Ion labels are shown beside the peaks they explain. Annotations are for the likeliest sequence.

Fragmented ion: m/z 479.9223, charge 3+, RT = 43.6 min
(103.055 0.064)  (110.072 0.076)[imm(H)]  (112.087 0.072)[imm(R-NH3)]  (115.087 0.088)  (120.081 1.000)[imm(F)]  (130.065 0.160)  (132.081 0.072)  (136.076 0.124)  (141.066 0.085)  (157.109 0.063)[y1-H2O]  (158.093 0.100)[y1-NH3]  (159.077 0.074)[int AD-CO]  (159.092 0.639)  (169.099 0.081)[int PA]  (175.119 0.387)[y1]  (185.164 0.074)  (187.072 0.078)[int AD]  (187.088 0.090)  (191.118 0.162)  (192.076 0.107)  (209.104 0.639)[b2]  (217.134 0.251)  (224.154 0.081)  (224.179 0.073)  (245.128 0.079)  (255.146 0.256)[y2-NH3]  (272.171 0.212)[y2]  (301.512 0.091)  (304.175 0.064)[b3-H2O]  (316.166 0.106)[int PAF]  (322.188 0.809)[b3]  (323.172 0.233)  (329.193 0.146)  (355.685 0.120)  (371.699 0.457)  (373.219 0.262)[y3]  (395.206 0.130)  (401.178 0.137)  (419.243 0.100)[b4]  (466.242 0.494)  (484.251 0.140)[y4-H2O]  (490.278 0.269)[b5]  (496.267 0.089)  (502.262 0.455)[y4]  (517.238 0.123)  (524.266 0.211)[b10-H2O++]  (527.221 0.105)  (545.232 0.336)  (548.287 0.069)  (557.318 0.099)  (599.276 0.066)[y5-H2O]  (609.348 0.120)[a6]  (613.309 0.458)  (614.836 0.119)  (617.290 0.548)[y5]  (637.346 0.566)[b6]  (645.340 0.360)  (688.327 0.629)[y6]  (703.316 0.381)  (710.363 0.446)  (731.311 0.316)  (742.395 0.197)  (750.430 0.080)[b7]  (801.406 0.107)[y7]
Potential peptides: {"AHIPAFLADETPR": "99%"}
Intensity explained: 52% | Backbone bonds with an ion: 11 of 12 | Observed mass: 1436.745 Da | Residues the ladder does not order: A1-H2
Probable co-eluting peptide: REDGSWPFAGYR (3+, m/z 480.89): y3 395.206, b3 401.178, y4 466.242, b5 545.232, y5 613.309, y6 710.363, b6 731.311

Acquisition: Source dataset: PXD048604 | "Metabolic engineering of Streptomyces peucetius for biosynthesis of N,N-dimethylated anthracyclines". Sampled organism(s): Streptomyces peucetius subsp. caesius. The protease here was trypsin. Instrument: Q Exactive HF (fragmentation by HCD).